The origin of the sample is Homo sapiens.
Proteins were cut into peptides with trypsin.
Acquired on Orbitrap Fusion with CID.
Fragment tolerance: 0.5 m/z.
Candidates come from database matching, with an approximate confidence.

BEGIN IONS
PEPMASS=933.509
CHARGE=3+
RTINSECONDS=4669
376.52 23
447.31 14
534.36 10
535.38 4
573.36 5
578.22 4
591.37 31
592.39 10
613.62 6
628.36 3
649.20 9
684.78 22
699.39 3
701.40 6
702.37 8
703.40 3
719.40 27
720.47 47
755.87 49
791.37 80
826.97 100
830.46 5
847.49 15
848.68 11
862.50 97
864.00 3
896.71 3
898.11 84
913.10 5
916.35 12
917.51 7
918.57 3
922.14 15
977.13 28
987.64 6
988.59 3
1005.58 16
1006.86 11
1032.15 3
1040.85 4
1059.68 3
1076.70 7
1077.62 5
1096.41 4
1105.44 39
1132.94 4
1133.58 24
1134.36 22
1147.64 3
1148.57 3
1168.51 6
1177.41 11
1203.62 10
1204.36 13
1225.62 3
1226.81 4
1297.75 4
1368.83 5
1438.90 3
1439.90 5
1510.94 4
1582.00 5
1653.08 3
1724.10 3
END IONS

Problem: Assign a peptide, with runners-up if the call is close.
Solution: [+229.1629]-DK[+42.0106]LAQQQAAAAAAAAAAASQQGSAK[+229.1629] (almost certain)

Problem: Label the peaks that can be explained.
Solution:
  447.31 y2+ +AK[+229.1629]
  534.36 y3+ +S
  591.37 y4+ +G
  719.40 y5+ +Q
  847.49 y6+ +Q
  1005.58 y8+ +AS
  1076.70 y9+ +A
  1147.64 y10+ +A
  628.36 b3+ +[+229.1629]-DK[+42.0106]L
  699.39 b4+ +A
  1225.62 b9+
  649.20 b10++ +A
  684.78 b11++ +A
  1438.90 b12+ +A
  755.87 b13++ +A
  791.37 b14++ +A
  1040.85 b20++
  573.36 y4-H2O+
  701.40 y5-H2O+
  702.37 y5-NH3+
  830.46 y6-NH3+
  987.64 y8-H2O+
  1133.58 b22++ or y23-H2O++
  535.38 y3+ isotope
  592.39 y4+ isotope
  703.40 y5-NH3+ isotope
  1077.62 y9+ isotope

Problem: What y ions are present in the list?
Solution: y2, y3, y4, y5, y6, y8, y9 and y10.